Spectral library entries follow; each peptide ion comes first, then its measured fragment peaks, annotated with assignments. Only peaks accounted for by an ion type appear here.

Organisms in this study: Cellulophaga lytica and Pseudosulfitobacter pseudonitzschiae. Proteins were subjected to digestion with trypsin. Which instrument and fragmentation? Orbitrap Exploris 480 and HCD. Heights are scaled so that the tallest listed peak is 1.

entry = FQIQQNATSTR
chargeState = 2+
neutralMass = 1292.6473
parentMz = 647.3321
Product m/z	Relative	assignment
101.071	0.023	imm. Q
120.081	0.536	imm. F
175.119	0.044	y1
214.155	0.025	internal QI-CO
242.150	0.076	internal QI
248.140	0.044	a2
257.125	0.017	internal QQ
259.108	0.161	b2-NH3
276.134	0.922	b2
276.164	0.037	y2
363.200	0.101	y3
370.209	0.041	internal QIQ
389.219	0.127	b3
444.220	0.079	y8-H2O²⁺
444.716	0.024	y8-NH3²⁺
453.227	0.030	y8²⁺
464.247	0.138	y4
500.251	0.015	b4-NH3
501.255	0.024	y9-NH3²⁺
509.769	0.036	y9²⁺
517.281	0.034	b4
535.284	0.132	y5
564.792	0.099	y10-H2O²⁺
638.822	0.031	p-NH3²⁺
645.335	0.016	b5
649.327	0.291	y6
759.374	0.034	b6
760.360	0.069	y7-NH3
777.385	0.536	y7
887.430	0.043	y8-H2O
888.418	0.144	y8-NH3
905.445	0.836	y8
1001.501	0.070	y9-NH3
1018.528	1.000	y9
1129.561	0.064	y10-NH3
1146.580	0.017	y10
//
Est. probability: 99%

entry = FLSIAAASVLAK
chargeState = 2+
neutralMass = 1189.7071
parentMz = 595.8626
Product m/z	Relative	assignment
120.081	0.730	imm. F
129.102	0.156	y1-H2O
147.113	0.054	y1
201.124	0.110	y2-NH3
218.150	0.067	y2
233.165	0.930	a2
261.160	0.385	b2
272.162	0.055	internal SIA
330.181	0.270	b3-H2O
331.235	0.128	y3
348.192	0.214	b3
430.304	0.053	y4
443.263	0.046	b4-H2O
517.336	0.109	y5
588.372	0.178	y6
659.409	0.358	y7
730.447	0.820	y8
930.563	1.000	y10
1043.653	0.047	y11
//
Est. probability: 99%

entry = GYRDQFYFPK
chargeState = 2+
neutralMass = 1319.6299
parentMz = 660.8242
Product m/z	Relative	assignment
101.107	0.041	imm. K
120.081	0.312	imm. F
129.102	0.313	y1-H2O
130.086	0.056	y1-NH3
136.076	0.266	imm. Y
147.113	0.199	y1
193.097	0.039	a2
226.155	0.193	y2-H2O
244.166	0.966	y2
377.193	0.028	b3
391.234	0.154	y3
465.710	0.029	b7²⁺
492.221	0.077	b4
620.278	0.050	b5
739.354	0.060	a6
767.348	0.235	b6
902.414	0.208	a7
930.411	0.490	b7
1049.485	0.693	a8
1077.479	1.000	b8
//
Est. probability: 99%